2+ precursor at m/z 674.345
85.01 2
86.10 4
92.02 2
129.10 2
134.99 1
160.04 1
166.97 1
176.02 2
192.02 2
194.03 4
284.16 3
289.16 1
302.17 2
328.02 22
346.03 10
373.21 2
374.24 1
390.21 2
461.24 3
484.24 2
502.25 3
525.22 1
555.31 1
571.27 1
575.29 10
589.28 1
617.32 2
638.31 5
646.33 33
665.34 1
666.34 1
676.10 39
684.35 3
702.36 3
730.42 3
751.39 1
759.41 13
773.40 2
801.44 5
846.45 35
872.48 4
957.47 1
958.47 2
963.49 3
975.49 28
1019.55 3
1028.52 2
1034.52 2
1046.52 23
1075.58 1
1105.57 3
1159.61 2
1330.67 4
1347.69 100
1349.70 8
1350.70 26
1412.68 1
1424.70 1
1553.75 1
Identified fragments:
289.16,y2
390.21,y3
461.24,y4
575.29,y5
646.33,y6
759.41,y7
846.45,y8
975.49,y9
1046.52,y10
1159.61,y11
302.17,b3
373.21,b4
502.25,b5
589.28,b6
702.36,b7
773.40,b8
958.47,b10
957.47,y9-H2O
1028.52,y10-H2O
284.16,b3-H2O
484.24,b5-H2O
571.27,b6-H2O
684.35,b7-H2O
665.34,precursor-H2O++
86.10,immonium L/I
Proposed sequence: TSLAESIANATNR 99%
PTMs: none
Chemical formula: C54H94N18O22
Intensity explained: 41%
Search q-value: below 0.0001
Order taken from the database: T1-S2, N12-R13

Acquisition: Sample from Pseudomonas fluorescens. Sample details: material: cells; medium: BHI broth; time: 24 h growth; extract: whole-cell lysate, tryptic digest. The enzyme used for digestion was trypsin. The experiment used TripleTOF 6600 as its mass spectrometer.